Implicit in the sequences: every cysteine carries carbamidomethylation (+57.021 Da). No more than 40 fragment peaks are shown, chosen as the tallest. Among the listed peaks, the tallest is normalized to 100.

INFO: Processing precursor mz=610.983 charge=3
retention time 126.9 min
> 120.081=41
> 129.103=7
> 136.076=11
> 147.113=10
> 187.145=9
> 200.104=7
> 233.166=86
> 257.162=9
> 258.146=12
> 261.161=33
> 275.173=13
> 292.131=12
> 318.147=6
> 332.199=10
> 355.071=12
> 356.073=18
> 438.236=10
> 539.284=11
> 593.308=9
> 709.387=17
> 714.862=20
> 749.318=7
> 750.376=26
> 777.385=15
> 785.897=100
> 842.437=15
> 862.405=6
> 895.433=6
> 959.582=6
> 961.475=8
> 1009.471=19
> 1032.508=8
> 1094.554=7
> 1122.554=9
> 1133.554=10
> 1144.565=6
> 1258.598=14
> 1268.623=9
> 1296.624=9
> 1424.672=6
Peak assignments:
m/z 147.113: y1+
m/z 275.173: y2+
m/z 438.236: y3+
m/z 539.284: y4+
m/z 709.387: y6+
m/z 1144.565: y10+
m/z 1258.598: y11+
m/z 714.862: y13++
m/z 750.376: y14++
m/z 785.897: y15++
m/z 842.437: y16++
m/z 261.161: b2+
m/z 332.199: b3+
m/z 895.433: b9+
m/z 1009.471: b10+
m/z 1122.554: b11+
m/z 129.103: y1-H2O+
m/z 257.162: y2-H2O+
m/z 258.146: y2-NH3+
m/z 777.385: y15-NH3++
m/z 233.166: a2+
m/z 200.104: internal AAG
m/z 292.131: internal YQ
m/z 120.081: immonium F
m/z 136.076: immonium Y
First choice: FLAAGLNADNLVATYQK + a sodium ion in place of a proton (+21.982 Da) (site open) (probable, 90%)
Taxon: Caenorhabditis elegans; Neutral mass: 1829.927 Da

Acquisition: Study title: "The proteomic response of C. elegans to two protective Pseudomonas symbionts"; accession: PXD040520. The analysed material came from Caenorhabditis elegans. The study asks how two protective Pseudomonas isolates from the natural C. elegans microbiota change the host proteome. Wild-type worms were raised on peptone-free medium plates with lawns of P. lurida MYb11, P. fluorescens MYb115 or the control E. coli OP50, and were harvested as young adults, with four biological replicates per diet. The protein sample was treated with trypsin for digestion. The spectra come from Orbitrap Fusion Lumos, and fragmentation was by HCD.